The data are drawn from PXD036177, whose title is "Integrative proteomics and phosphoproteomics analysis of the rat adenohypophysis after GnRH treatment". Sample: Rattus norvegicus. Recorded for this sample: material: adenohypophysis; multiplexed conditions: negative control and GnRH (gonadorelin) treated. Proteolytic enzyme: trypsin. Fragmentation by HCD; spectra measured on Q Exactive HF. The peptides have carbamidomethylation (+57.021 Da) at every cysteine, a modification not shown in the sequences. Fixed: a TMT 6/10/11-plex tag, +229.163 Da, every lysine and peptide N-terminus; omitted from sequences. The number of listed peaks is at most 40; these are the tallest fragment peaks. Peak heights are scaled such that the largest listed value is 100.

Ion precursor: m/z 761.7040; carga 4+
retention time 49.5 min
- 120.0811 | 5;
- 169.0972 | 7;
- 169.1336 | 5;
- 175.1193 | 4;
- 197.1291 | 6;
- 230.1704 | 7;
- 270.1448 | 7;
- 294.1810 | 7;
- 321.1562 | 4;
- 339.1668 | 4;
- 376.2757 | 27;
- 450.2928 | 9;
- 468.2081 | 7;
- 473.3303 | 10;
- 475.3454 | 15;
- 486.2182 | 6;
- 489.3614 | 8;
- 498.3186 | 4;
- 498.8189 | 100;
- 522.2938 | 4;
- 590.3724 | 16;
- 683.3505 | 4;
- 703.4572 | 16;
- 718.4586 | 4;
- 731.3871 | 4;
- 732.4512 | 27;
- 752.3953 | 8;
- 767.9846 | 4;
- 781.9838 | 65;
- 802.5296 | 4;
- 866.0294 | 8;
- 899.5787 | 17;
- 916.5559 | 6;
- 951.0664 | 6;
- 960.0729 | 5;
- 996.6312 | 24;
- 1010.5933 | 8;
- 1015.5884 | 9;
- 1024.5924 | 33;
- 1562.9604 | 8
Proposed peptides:
  GVAGALRPLLQSAVPATSEPPVLDVK: 0.90
Modified residues: only the fixed ones; Elemental formula: C132[13C]8H237N33[15N]2O39; Calculated mass: 3042.7847 Da; Precursor mass error: +0.7 ppm; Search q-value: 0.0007; Protein: Cytochrome b-c1 complex subunit Rieske, mitochondrial (Uqcrfs1, P20788); Organism: Rattus norvegicus; Precursor neutral mass: 3042.787 Da; Order not shown by the fragments: G1-A13, P15-A16
What each peak is: y1 +K (376.2757); y2 +V (475.3454); y3 +D (590.3724); y4 +L (703.4572); y5 +V (802.5296); y6 +P (899.5787); y6++ (450.2928); y7 +P (996.6312); y7++ (498.8189); b13++ (732.4512); b14 +V (1562.9604); b14++ (781.9838); b16++ +PA (866.0294); b17++ +T (916.5559); b18++ +S (960.0729); b19++ +E (1024.5924); b18-H2O++ (951.0664); b19-H2O++ (1015.5884); internal PA (169.0972); internal VP-CO (169.1336); internal VP (197.1291); internal PAT (270.1448); internal PPV (294.1810); internal PATSE (486.2182); internal PPVLD (522.2938); tag ion (230.1704)